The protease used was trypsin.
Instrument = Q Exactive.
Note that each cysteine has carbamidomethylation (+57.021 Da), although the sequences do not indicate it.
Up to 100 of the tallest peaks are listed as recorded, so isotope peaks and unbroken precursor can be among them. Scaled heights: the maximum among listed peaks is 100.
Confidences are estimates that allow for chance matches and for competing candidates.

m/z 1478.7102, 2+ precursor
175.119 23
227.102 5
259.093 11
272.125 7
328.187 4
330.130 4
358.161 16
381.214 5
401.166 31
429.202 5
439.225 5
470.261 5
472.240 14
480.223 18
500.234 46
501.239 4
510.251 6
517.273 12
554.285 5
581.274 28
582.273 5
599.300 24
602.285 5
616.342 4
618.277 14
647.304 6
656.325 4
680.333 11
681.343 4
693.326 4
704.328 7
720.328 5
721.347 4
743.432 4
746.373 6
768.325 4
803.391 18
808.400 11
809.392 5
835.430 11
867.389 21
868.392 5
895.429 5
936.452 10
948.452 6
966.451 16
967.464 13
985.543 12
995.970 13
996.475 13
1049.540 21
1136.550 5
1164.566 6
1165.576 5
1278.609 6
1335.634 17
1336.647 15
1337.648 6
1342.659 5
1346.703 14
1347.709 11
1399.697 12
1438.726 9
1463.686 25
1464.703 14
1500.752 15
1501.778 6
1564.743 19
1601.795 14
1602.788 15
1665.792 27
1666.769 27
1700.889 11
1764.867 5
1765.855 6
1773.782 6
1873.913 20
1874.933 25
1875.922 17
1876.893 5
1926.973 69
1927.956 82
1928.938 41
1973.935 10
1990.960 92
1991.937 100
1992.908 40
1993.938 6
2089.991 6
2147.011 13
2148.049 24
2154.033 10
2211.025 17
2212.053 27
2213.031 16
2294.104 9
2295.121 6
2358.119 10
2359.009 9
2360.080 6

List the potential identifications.
AAEEVVFGYPEVTTGAGNDLQQVTSM[Oxidation]AR
Certainty: 99%

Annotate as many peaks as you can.
175.119 = y1+, 480.223 = y4+, 581.274 = y5+, 680.333 = y6+, 808.400 = y7+, 936.452 = y8+, 1049.540 = y9+, 1164.566 = y10+, 1278.609 = y11+, 1335.634 = y12+, 1463.686 = y14+, 1564.743 = y15+, 1665.792 = y16+, 1764.867 = y17+, 1990.960 = y19+, 995.970 = y19++, 2154.033 = y20+, 2211.025 = y21+, 2358.119 = y22+, 272.125 = b3+, 401.166 = b4+, 500.234 = b5+, 599.300 = b6+, 746.373 = b7+, 803.391 = b8+, 966.451 = b9+, 517.273 = y5-CH4SO+, 616.342 = y6-CH4SO+, 985.543 = y9-CH4SO+, 1399.697 = y14-CH4SO+, 1601.795 = y16-CH4SO+, 1876.893 = y18-NH3+, 1973.935 = y19-NH3+, 2294.104 = y22-CH4SO+, 948.452 = b9-H2O+, 472.240 = a5+, 227.102 = PE internal, 259.093 = EE internal, 328.187 = EVV internal, 330.130 = AEE internal, 358.161 = EEV internal, 501.239 = b5+ isotope, 582.273 = y5+ isotope, 681.343 = y6+ isotope, 996.475 = y19++ isotope, 1165.576 = y10+ isotope, 1336.647 = y12+ isotope, 1337.648 = y12+ 2nd isotope, 1602.788 = y16-CH4SO+ isotope, 2295.121 = y22-CH4SO+ isotope